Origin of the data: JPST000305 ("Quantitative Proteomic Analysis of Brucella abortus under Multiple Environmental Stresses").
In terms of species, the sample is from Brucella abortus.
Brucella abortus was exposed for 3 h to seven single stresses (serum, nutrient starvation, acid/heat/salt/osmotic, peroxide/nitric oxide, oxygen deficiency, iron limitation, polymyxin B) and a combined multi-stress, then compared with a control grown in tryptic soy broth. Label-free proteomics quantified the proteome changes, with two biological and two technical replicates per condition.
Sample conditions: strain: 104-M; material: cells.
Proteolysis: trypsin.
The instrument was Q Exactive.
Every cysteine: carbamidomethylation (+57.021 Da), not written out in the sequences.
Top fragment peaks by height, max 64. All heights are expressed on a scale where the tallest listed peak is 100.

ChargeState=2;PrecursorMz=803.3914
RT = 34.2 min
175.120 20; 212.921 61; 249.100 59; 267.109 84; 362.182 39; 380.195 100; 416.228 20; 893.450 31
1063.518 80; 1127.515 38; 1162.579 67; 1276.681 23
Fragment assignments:
m/z 175.120: y1 +R
m/z 416.228: y4 +GPS
m/z 893.450: y9
m/z 1127.515: y11 +SM(ox)
m/z 267.109: b2 +EH
m/z 380.195: b3 +L
m/z 1063.518: y11-CH4SO
m/z 249.100: b2-H2O
m/z 362.182: b3-H2O
Sequence: EHLVSM(ox)GSYGIGPSR - 0.90
PTMs: oxidation on M6
Cleavages seen: 6 of 14
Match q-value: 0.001
Organism: Brucella abortus